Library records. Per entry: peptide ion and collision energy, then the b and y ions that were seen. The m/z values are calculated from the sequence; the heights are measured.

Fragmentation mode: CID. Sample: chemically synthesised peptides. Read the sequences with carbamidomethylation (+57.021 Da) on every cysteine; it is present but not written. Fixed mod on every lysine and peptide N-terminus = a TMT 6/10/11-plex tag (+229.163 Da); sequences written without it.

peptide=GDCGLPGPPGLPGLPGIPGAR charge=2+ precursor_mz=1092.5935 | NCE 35
- pico 400.230 intens. 9 [y4]
- pico 402.219 intens. 12 [b2]
- pico 562.249 intens. 7 [b3]
- pico 619.271 intens. 23 [b4]
- pico 649.883 intens. 2 [y14(2+)]
- pico 667.389 intens. 24 [y7]
- pico 732.355 intens. 55 [b5]
- pico 780.473 intens. 2 [y8]
- pico 829.408 intens. 3 [b6]
- pico 837.494 intens. 2 [y9]
- pico 886.429 intens. 15 [b7]
- pico 934.547 intens. 46 [y10]
- pico 983.482 intens. 3 [b8]
- pico 1047.631 intens. 4 [y11]
- pico 1104.652 intens. 3 [y12]
- pico 1137.556 intens. 5 [b10]
- pico 1201.705 intens. 8 [y13]
- pico 1250.640 intens. 27 [b11]
- pico 1298.758 intens. 16 [y14]
- pico 1355.779 intens. 7 [y15]
- pico 1404.714 intens. 3 [b13]
- pico 1452.832 intens. 100 [y16]
- pico 1517.798 intens. 13 [b14]
- pico 1565.916 intens. 2 [y17]
- pico 1622.938 intens. 3 [y18]
- pico 1671.873 intens. 1 [b16]
- pico 1782.968 intens. 7 [y19]
- pico 1784.957 intens. 9 [b17]

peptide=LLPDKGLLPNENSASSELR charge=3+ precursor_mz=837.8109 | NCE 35
- pico 288.203 intens. 6 [y2]
- pico 343.254 intens. 14 [b1]
- pico 456.338 intens. 22 [b2]
- pico 513.342 intens. 4 [b5(2+)]
- pico 541.852 intens. 15 [b6(2+)]
- pico 591.310 intens. 4 [y5]
- pico 598.394 intens. 45 [b7(2+)]
- pico 602.284 intens. 6 [y11(2+)]
- pico 654.936 intens. 65 [b8(2+)]
- pico 658.826 intens. 2 [y12(2+)]
- pico 662.347 intens. 4 [y6]
- pico 668.418 intens. 42 [b4]
- pico 703.463 intens. 3 [b9(2+)]
- pico 749.379 intens. 4 [y7]
- pico 760.484 intens. 7 [b10(2+)]
- pico 825.006 intens. 6 [b11(2+)]
- pico 863.422 intens. 12 [y8]
- pico 882.027 intens. 5 [b12(2+)]
- pico 922.507 intens. 100 [y15(2+)]
- pico 925.543 intens. 5 [b13(2+)]
- pico 961.062 intens. 4 [b14(2+)]
- pico 980.021 intens. 4 [y16(2+)]
- pico 992.464 intens. 5 [y9]
- pico 1004.578 intens. 5 [b15(2+)]
- pico 1028.547 intens. 60 [y17(2+)]
- pico 1048.094 intens. 3 [b16(2+)]
- pico 1082.697 intens. 1 [b6]
- pico 1085.089 intens. 21 [y18(2+)]
- pico 1106.507 intens. 5 [y10]
- pico 1112.615 intens. 26 [b17(2+)]
- pico 1169.157 intens. 11 [b18(2+)]
- pico 1195.781 intens. 6 [b7]
- pico 1203.560 intens. 64 [y11]
- pico 1308.865 intens. 14 [b8]
- pico 1316.644 intens. 8 [y12]
- pico 1486.750 intens. 2 [y14]

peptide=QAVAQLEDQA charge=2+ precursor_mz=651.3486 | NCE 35
- pico 218.114 intens. 4 [y2]
- pico 333.140 intens. 23 [y3]
- pico 358.229 intens. 15 [b1]
- pico 429.266 intens. 15 [b2]
- pico 462.183 intens. 21 [y4]
- pico 528.334 intens. 89 [b3]
- pico 575.267 intens. 42 [y5]
- pico 599.371 intens. 50 [b4]
- pico 703.326 intens. 22 [y6]
- pico 727.430 intens. 88 [b5]
- pico 774.363 intens. 45 [y7]
- pico 840.514 intens. 84 [b6]
- pico 873.431 intens. 8 [y8]
- pico 944.468 intens. 6 [y9]
- pico 969.557 intens. 100 [b7]
- pico 1084.584 intens. 30 [b8]

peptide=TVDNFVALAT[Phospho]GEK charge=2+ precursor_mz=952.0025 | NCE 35
- pico 331.218 intens. 7 [b1]
- pico 376.276 intens. 31 [y1]
- pico 430.286 intens. 7 [b2]
- pico 464.241 intens. 1 [y6(2+)]
- pico 499.760 intens. 1 [y7(2+)]
- pico 505.318 intens. 9 [y2]
- pico 545.313 intens. 76 [b3]
- pico 562.340 intens. 100 [y3]
- pico 659.356 intens. 13 [b4]
- pico 679.850 intens. 2 [y10(2+)]
- pico 737.363 intens. 3 [y11(2+)]
- pico 743.354 intens. 4 [y4]
- pico 786.897 intens. 6 [y12(2+)]
- pico 806.425 intens. 28 [b5]
- pico 814.391 intens. 9 [y5]
- pico 905.493 intens. 67 [b6]
- pico 927.475 intens. 12 [y6]
- pico 976.530 intens. 32 [b7]
- pico 998.512 intens. 18 [y7]
- pico 1089.614 intens. 41 [b8]
- pico 1097.581 intens. 12 [y8]
- pico 1160.651 intens. 21 [b9]
- pico 1244.649 intens. 47 [y9]
- pico 1341.665 intens. 4 [b10]
- pico 1358.692 intens. 27 [y10]
- pico 1473.719 intens. 5 [y11]
- pico 1527.729 intens. 13 [b12]
- pico 1572.787 intens. 3 [y12]

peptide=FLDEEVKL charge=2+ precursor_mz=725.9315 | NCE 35
- pico 377.239 intens. 22 [b1]
- pico 489.360 intens. 20 [y2]
- pico 490.323 intens. 18 [b2]
- pico 588.428 intens. 24 [y3]
- pico 605.350 intens. 100 [b3]
- pico 660.384 intens. 74 [b7(2+)]
- pico 734.392 intens. 12 [b4]
- pico 846.513 intens. 83 [y5]
- pico 863.435 intens. 28 [b5]
- pico 961.540 intens. 27 [y6]
- pico 962.503 intens. 25 [b6]
- pico 1074.624 intens. 25 [y7]

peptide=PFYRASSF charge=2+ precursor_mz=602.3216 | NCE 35
- pico 253.118 intens. 15 [y2]
- pico 327.223 intens. 1 [b1]
- pico 340.150 intens. 3 [y3]
- pico 365.680 intens. 1 [y6(2+)]
- pico 397.232 intens. 11 [b4(2+)]
- pico 411.187 intens. 2 [y4]
- pico 432.750 intens. 20 [b5(2+)]
- pico 439.214 intens. 1 [y7(2+)]
- pico 474.291 intens. 3 [b2]
- pico 476.266 intens. 42 [b6(2+)]
- pico 519.782 intens. 100 [b7(2+)]
- pico 567.289 intens. 6 [y5]
- pico 793.456 intens. 8 [b4]
- pico 864.493 intens. 16 [b5]
- pico 951.525 intens. 16 [b6]
- pico 1038.557 intens. 8 [b7]

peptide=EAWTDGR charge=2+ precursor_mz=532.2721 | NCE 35
- pico 175.119 intens. 2 [y1]
- pico 232.140 intens. 73 [y2]
- pico 347.167 intens. 1 [y3]
- pico 359.213 intens. 7 [b1]
- pico 430.250 intens. 6 [b2]
- pico 448.215 intens. 1 [y4]
- pico 616.329 intens. 7 [b3]
- pico 634.294 intens. 3 [y5]
- pico 705.331 intens. 7 [y6]
- pico 717.377 intens. 5 [b4]
- pico 832.404 intens. 100 [b5]
- pico 889.425 intens. 4 [b6]

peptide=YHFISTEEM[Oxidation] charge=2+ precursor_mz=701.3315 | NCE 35
- pico 295.096 intens. 8 [y2]
- pico 393.234 intens. 3 [b1]
- pico 395.726 intens. 4 [b4(2+)]
- pico 424.138 intens. 3 [y3]
- pico 439.242 intens. 2 [b5(2+)]
- pico 489.766 intens. 2 [b6(2+)]
- pico 525.186 intens. 7 [y4]
- pico 530.292 intens. 11 [b2]
- pico 554.287 intens. 21 [b7(2+)]
- pico 612.218 intens. 19 [y5]
- pico 618.809 intens. 100 [b8(2+)]
- pico 677.361 intens. 16 [b3]
- pico 725.302 intens. 6 [y6]
- pico 790.445 intens. 65 [b4]
- pico 872.371 intens. 6 [y7]
- pico 877.477 intens. 21 [b5]
- pico 978.525 intens. 11 [b6]
- pico 1009.430 intens. 2 [y8]
- pico 1107.567 intens. 35 [b7]
- pico 1236.610 intens. 16 [b8]

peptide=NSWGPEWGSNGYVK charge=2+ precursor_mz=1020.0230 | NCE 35
- pico 344.213 intens. 19 [b1]
- pico 376.276 intens. 58 [y1]
- pico 431.245 intens. 40 [b2]
- pico 475.344 intens. 29 [y2]
- pico 570.306 intens. 2 [y8(2+)]
- pico 617.324 intens. 52 [b3]
- pico 634.827 intens. 1 [y9(2+)]
- pico 638.407 intens. 13 [y3]
- pico 674.346 intens. 60 [b4]
- pico 683.354 intens. 2 [y10(2+)]
- pico 695.429 intens. 35 [y4]
- pico 711.864 intens. 2 [y11(2+)]
- pico 771.399 intens. 4 [b5]
- pico 804.904 intens. 4 [y12(2+)]
- pico 809.472 intens. 21 [y5]
- pico 848.420 intens. 2 [y13(2+)]
- pico 896.504 intens. 27 [y6]
- pico 900.441 intens. 88 [b6]
- pico 953.525 intens. 100 [y7]
- pico 1086.521 intens. 45 [b7]
- pico 1139.605 intens. 83 [y8]
- pico 1143.542 intens. 19 [b8]
- pico 1230.574 intens. 10 [b9]
- pico 1268.647 intens. 5 [y9]
- pico 1344.617 intens. 19 [b10]
- pico 1365.700 intens. 62 [y10]
- pico 1401.639 intens. 9 [b11]
- pico 1422.721 intens. 86 [y11]
- pico 1564.702 intens. 26 [b12]
- pico 1608.801 intens. 18 [y12]
- pico 1663.770 intens. 35 [b13]
- pico 1695.833 intens. 15 [y13]

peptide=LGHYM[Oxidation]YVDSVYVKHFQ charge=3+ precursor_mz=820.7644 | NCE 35
- pico 343.254 intens. 22 [b1]
- pico 424.220 intens. 22 [b5(2+)]
- pico 431.204 intens. 22 [y3]
- pico 505.752 intens. 22 [b6(2+)]
- pico 525.800 intens. 22 [y6(2+)]
- pico 537.335 intens. 11 [b3]
- pico 555.286 intens. 33 [b7(2+)]
- pico 612.800 intens. 44 [b8(2+)]
- pico 618.851 intens. 44 [y8(2+)]
- pico 656.316 intens. 33 [b9(2+)]
- pico 700.398 intens. 22 [b4]
- pico 787.382 intens. 44 [b11(2+)]
- pico 788.462 intens. 89 [y4]
- pico 887.530 intens. 33 [y5]
- pico 1015.545 intens. 100 [b13(2+)]
- pico 1050.593 intens. 56 [y6]
- pico 1084.074 intens. 22 [b14(2+)]
- pico 1224.592 intens. 22 [b8]